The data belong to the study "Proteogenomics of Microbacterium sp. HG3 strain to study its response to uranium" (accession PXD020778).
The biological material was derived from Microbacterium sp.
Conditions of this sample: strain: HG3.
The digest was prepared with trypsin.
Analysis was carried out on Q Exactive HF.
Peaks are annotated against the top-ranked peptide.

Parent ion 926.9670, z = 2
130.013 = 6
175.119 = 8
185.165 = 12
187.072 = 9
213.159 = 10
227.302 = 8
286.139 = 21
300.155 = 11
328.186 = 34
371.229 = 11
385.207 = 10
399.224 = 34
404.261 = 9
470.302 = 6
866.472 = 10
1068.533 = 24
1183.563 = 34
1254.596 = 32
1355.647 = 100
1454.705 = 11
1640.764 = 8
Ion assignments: y1 175.119 | y3 404.261 | y7 866.472 | y9 1068.533 | y10 1183.563 | y11 1254.596 | y12 1355.647 | y13 1454.705 | y15 1640.764 | b2 213.159 | b3 328.186 | b4 399.224 | a2 185.165 | a4 371.229 | int DA 187.072 | int DAV 286.139 | int LDA 300.155
Suggested sequence: VLDAVTADSDVTFDKTR
Conf.: 99%
Modifications: none
Molecular formula: C79H129N21O30
Calculated monoisotopic mass: 1851.9214 Da
Error: -1.1 ppm
Measured neutral mass: 1851.919 Da
Stretches of unproven order: V1-L2, S9-D10, V11-D14, K15-T16